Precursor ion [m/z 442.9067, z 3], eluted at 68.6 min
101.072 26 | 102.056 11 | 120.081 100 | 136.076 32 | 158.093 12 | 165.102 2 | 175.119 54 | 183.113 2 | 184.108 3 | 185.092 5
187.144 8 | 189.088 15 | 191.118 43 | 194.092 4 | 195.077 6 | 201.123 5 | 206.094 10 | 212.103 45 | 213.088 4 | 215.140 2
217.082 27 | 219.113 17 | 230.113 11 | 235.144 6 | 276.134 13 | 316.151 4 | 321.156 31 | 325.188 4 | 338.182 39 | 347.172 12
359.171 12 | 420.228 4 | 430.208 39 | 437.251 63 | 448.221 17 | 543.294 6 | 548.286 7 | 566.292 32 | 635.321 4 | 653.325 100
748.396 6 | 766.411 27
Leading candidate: AFQTILSEVYR
Reliability: 0.99
Mods: none
Elemental formula: C61H95N15O18
Precursor error: +0.2 ppm
Explained intensity: 93%
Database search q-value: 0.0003
Observed mass: 1325.698 Da
Identified fragments: {"y1": 175.119, "y2": 338.182, "y3": 437.251, "y4": 566.292, "y5": 653.325, "y6": 766.411, "b2": 219.113, "b3": 347.172, "b4": 448.221, "y1-NH3": 158.093, "y2-NH3": 321.156, "y3-NH3": 420.228, "y4-H2O": 548.286, "y5-H2O": 635.321, "y6-H2O": 748.396, "b4-H2O": 430.208, "b5-H2O": 543.294, "a2": 191.118, "internal-LS-H2O": 183.113, "internal-TI-CO": 187.144, "internal-SE-CO": 189.088, "internal-LS": 201.123, "internal-QT-H2O": 212.103, "internal-TI": 215.140, "internal-SE": 217.082, "internal-QT": 230.113, "internal-FQ": 276.134, "internal-SEV": 316.151, "Imm-Q": 101.072, "Imm-E": 102.056, "Imm-F": 120.081, "Imm-Y": 136.076}

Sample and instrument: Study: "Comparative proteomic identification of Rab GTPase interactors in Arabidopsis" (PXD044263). Sample from Arabidopsis thaliana. Sample details: strain: Col-0; material: roots; treatment: naphthyl acetic acid; dose: 5 µM; time: 3 days after treatment (17 days growth); medium: 0.3x Murashige and Skoog, 1% sucrose, liquid; extract: anti-GFP co-immunoprecipitation of crosslinked microsomes. Proteins were digested with trypsin. Acquisition instrument: Q Exactive.